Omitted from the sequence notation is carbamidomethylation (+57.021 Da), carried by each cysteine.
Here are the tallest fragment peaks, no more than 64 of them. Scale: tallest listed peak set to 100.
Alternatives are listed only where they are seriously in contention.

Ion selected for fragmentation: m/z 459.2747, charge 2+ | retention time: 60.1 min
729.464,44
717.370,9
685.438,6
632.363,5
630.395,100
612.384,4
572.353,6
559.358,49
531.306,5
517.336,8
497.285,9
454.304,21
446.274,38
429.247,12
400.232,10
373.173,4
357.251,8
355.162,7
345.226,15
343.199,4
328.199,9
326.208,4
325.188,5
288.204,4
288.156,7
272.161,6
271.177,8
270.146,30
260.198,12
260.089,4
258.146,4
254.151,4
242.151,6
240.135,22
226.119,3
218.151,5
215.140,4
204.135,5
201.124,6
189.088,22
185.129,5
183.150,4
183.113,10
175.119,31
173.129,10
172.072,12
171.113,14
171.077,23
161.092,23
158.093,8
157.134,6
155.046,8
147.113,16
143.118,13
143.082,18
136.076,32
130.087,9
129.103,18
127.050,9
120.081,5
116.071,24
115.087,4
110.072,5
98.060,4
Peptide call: STVALTGIR
Confidence: confident, 99%
Other candidates: none in contention
Modifications: none | Molecular formula: C39H72N12O13 | Theoretical neutral mass: 916.5342 Da | Matched intensity: 60% | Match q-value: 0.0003 | Protein match: Heavy metal translocating P-type ATPase (HMPREF0397_1123, D5RD38) | Protein positions: 135-143 | Protein's organism: Fusobacterium nucleatum | Neutral mass: 916.535 Da | Order taken from the database: S1-T2
Fragment matches:
ion	m/z
int. VA-CO	143.12
int. AL-CO	157.13
y1-NH3	158.09
a2	161.09
b2-H2O	171.08
int. VA	171.11
int. TV-CO	173.13
y1	175.12
int. TV-H2O	183.11
int. AL	185.13
b2	189.09
int. TV	201.12
int. LT	215.14
int. TVA-H2O	254.15
b3-H2O	270.15
y2-NH3	271.18
int. TVA	272.16
b3	288.16
y2	288.20
y3-NH3	328.20
int. ALTG	343.20
y3	345.23
y4-NH3	429.25
y4	446.27
y5	559.36
y6-H2O	612.38
y6	630.40
y7	729.46

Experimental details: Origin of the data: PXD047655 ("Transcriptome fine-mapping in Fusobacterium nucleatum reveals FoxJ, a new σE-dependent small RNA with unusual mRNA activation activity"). Species of origin: Fusobacterium nucleatum subsp. nucleatum ATCC 23726. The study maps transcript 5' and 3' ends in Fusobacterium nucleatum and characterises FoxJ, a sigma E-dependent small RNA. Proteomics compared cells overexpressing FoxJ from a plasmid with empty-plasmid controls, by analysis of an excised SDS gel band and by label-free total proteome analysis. Sample conditions: strain: ATCC 23726; material: cells; genome: NZ_CP028109.1. Proteins were subjected to digestion with trypsin. The instrument in this experiment was Orbitrap Fusion; ions were fragmented by HCD.